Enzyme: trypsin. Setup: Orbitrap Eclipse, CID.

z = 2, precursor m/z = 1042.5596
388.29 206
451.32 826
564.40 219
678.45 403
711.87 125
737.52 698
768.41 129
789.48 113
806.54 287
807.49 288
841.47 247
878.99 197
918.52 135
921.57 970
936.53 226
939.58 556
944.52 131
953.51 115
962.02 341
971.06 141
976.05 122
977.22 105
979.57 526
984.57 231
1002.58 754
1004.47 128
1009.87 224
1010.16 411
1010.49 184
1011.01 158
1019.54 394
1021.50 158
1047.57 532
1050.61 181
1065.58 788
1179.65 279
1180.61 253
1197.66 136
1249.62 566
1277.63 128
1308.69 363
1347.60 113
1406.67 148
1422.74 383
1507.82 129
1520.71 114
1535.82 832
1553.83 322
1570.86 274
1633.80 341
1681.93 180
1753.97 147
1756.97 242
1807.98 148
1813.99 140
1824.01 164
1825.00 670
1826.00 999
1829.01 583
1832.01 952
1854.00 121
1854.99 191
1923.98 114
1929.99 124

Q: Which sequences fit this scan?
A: [TMTpro]-K[TMTpro]S[Phospho]DEEENIK[TMTpro]
Posterior probability: 99%

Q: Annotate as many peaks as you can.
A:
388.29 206 none
451.32 826 y1
564.40 219 y2
678.45 403 y3
711.87 125 b7-H3PO4^2+
737.52 698 b1
768.41 129 b8-H3PO4^2+
789.48 113 y4-H2O
806.54 287 b2-H3PO4
807.49 288 y4
841.47 247 none
878.99 197 none
918.52 135 y5-H2O
921.57 970 b3-H3PO4
936.53 226 y5
939.58 556 none
944.52 131 none
953.51 115 none
962.02 341 none
971.06 141 none
976.05 122 none
977.22 105 none
979.57 526 none
984.57 231 none
1002.58 754 none
1004.47 128 none
1009.87 224 none
1010.16 411 none
1010.49 184 none
1011.01 158 none
1019.54 394 b3
1021.50 158 none
1047.57 532 y6-H2O
1050.61 181 b4-H3PO4
1065.58 788 y6
1179.65 279 b5-H3PO4
1180.61 253 y7
1197.66 136 none
1249.62 566 y8-H3PO4
1277.63 128 b5
1308.69 363 b6-H3PO4
1347.60 113 y8
1406.67 148 b6
1422.74 383 b7-H3PO4
1507.82 129 none
1520.71 114 b7
1535.82 832 b8-H3PO4
1553.83 322 none
1570.86 274 none
1633.80 341 b8
1681.93 180 none
1753.97 147 none
1756.97 242 none
1807.98 148 none
1813.99 140 none
1824.01 164 none
1825.00 670 none
1826.00 999 none
1829.01 583 none
1832.01 952 none
1854.00 121 none
1854.99 191 none
1923.98 114 none
1929.99 124 none